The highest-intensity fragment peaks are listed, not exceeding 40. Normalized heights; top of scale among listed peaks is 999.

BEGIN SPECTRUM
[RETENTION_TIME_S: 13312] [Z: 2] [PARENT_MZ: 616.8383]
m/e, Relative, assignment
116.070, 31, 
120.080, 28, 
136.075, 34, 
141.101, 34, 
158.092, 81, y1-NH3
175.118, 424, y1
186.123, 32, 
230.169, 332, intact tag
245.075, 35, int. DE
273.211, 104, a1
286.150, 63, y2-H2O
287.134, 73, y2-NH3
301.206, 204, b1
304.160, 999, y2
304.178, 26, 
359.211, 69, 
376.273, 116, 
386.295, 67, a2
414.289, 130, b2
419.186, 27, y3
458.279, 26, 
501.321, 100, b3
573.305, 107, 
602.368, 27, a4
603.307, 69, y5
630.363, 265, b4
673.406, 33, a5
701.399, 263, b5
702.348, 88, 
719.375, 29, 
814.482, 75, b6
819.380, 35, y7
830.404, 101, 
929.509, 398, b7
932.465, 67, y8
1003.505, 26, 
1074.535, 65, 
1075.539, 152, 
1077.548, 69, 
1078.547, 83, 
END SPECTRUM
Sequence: [TMT6plex]-ALSEALDER, confident
Molecular formula: C49[13C]4H90N13[15N]O19 | Calculated mass: 1231.6611 Da | Matched intensity: 78% | Measured neutral mass: 1231.662 Da | Order not shown by the fragments: none

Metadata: The sample originates from Chlamydomonas reinhardtii. Recorded for this sample: method: TMT 6-plex, Q Exactive Plus. The protease used was trypsin. These are HCD spectra.